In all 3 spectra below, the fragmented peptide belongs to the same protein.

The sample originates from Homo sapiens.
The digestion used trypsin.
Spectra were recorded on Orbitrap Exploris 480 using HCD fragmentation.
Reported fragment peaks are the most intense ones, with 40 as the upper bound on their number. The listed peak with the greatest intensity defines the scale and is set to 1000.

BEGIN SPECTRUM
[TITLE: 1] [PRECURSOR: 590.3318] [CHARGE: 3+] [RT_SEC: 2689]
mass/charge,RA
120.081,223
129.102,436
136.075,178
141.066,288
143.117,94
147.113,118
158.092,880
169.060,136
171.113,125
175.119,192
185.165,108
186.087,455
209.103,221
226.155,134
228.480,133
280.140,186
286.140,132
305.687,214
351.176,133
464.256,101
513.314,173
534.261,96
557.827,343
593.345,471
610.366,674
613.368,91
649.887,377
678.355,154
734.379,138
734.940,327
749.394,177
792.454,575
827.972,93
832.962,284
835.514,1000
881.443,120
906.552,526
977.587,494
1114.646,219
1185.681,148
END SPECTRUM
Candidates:
* NADGLIAHAAPKPPQLR, firm
Matched peaks:
m/z 143.12: int. GL-28
m/z 158.09: a(2)
m/z 169.06: b(2)-17
m/z 171.11: int. GL
m/z 175.12: y(1)
m/z 186.09: b(2)
m/z 209.10: int. AH
m/z 226.16: int. PK
m/z 280.14: int. AHA
m/z 286.14: int. DGL
m/z 305.69: y(5)^2
m/z 351.18: int. AHAA
m/z 513.31: y(4)
m/z 557.83: y(10)^2
m/z 593.35: y(11)^2
m/z 610.37: y(5)
m/z 649.89: y(12)^2
m/z 734.94: y(14)^2
m/z 792.45: y(15)^2
m/z 827.97: y(16)^2
m/z 835.51: y(7)
m/z 906.55: y(8)
m/z 977.59: y(9)
m/z 1114.65: y(10)
m/z 1185.68: y(11)

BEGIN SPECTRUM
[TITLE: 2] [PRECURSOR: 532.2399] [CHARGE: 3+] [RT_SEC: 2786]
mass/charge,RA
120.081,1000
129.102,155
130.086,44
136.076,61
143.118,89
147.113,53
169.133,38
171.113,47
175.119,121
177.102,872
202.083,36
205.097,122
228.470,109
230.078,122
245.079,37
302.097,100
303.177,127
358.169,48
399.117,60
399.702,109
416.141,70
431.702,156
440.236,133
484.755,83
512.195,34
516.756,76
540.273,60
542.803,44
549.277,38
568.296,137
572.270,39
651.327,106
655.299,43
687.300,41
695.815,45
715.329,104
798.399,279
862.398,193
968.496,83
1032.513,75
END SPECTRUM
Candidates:
* GFNDEGIFM(ox)QHQR, firm
Matched peaks:
m/z 120.08: immonium F
m/z 143.12: int. GI-28
m/z 171.11: int. GI
m/z 175.12: y(1)
m/z 177.10: a(2)
m/z 202.08: int. ND-28
m/z 205.10: b(2)
m/z 230.08: int. ND
m/z 245.08: int. DE
m/z 302.10: int. DEG
m/z 303.18: y(2)
m/z 358.17: y(5)^2
m/z 399.70: y(6)-64^2
m/z 416.14: int. NDEG
m/z 431.70: y(6)^2
m/z 440.24: y(3)
m/z 484.76: y(8)-64^2
m/z 516.76: y(8)^2
m/z 568.30: y(4)
m/z 572.27: y(9)-18^2
m/z 651.33: y(5)-64
m/z 687.30: y(11)-17^2
m/z 695.82: y(11)^2
m/z 715.33: y(5)
m/z 798.40: y(6)-64
m/z 862.40: y(6)
m/z 1032.51: y(8)

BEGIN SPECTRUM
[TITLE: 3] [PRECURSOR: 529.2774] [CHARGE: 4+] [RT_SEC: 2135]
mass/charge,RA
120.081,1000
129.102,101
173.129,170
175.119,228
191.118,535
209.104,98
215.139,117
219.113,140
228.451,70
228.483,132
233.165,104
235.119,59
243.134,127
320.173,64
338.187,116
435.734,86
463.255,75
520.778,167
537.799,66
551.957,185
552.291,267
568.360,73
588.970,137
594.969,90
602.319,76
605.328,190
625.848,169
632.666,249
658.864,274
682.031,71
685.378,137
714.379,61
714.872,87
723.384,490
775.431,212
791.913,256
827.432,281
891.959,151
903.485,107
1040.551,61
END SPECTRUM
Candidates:
* AFLEAHELEQHRVIHER, firm
Matched peaks:
m/z 120.08: immonium F
m/z 175.12: y(1)
m/z 191.12: a(2)
m/z 209.10: int. AH
m/z 215.14: int. LE-28
m/z 219.11: b(2)
m/z 243.13: int. LE
m/z 537.80: y(8)^2
m/z 551.96: y(13)^3
m/z 552.29: y(13)^3 M+1
m/z 594.97: y(14)^3
m/z 602.32: y(9)^2
m/z 632.67: y(15)^3
m/z 658.86: y(10)^2
m/z 714.38: y(11)-18^2
m/z 714.87: y(11)-17^2
m/z 723.38: y(11)^2
m/z 791.91: y(12)^2
m/z 827.43: y(13)^2
m/z 891.96: y(14)^2
Probably co-isolated: SLHPIHQGITELSR/3 at m/z 529.96, with y(5) 605.33, b(6) 685.38, y(7) 775.43, y(8) 903.49, y(9) 1040.55

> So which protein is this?
Zinc finger protein 629 (ZNF629, Q9UEG4).

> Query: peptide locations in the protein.
AFLEAHELEQHRVIHER (522-538), GFNDEGIFMQHQR (577-589), NADGLIAHAAPKPPQLR (599-615).

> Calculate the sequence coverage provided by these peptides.
The sequence coverage is 47 of 869 residues, equal to 5%.